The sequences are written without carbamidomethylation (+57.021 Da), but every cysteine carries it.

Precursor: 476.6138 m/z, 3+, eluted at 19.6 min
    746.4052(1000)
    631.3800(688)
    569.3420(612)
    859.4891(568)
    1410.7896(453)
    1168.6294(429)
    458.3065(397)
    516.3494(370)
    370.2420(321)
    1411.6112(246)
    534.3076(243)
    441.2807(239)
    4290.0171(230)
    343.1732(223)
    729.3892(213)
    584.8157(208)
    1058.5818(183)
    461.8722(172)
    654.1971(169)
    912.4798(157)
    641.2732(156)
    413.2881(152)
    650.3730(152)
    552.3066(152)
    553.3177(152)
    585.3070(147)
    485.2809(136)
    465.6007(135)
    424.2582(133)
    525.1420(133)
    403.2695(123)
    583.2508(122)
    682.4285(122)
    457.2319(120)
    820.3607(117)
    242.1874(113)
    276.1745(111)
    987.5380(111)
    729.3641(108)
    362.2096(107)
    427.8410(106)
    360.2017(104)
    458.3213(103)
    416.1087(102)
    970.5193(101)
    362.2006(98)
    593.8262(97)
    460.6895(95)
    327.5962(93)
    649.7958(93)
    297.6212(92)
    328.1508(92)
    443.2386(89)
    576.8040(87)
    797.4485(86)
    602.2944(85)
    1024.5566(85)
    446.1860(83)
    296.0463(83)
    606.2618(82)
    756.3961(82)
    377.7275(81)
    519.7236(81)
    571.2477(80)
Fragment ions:
m/z 242.1874: b2
m/z 370.2420: b3
m/z 403.2695: y3
m/z 413.2881: a4
m/z 424.2582: b4-NH3
m/z 441.2807: b4
m/z 457.2319: internal-LDDL
m/z 485.2809: y8-H2O²⁺
m/z 516.3494: y4
m/z 552.3066: b5-NH3
m/z 569.3420: b5
m/z 584.8157: y10-H2O²⁺
m/z 585.3070: y10-NH3²⁺
m/z 593.8262: y10²⁺
m/z 631.3800: y5
m/z 650.3730: y11²⁺
m/z 682.4285: b6
m/z 729.3892: y6-NH3
m/z 746.4052: y6
m/z 797.4485: b7
m/z 859.4891: y7
m/z 912.4798: b8
m/z 970.5193: y8-NH3
m/z 987.5380: y8
m/z 1058.5818: y9
m/z 1168.6294: y10-H2O
Suggested sequence: KLQAQLDDLKQK (prob. 99%)
Formula: C62H110N18O20
Cleavages seen: 9 of 11
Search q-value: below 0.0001
Stretches of unproven order: K10-K12

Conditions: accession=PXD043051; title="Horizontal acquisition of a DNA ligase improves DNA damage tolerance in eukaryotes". This sample is of Adineta vaga origin. Conditions of this sample: material: whole animal soluble protein extract. Proteolysis: trypsin. Measurements were performed with timsTOF Pro as the instrument.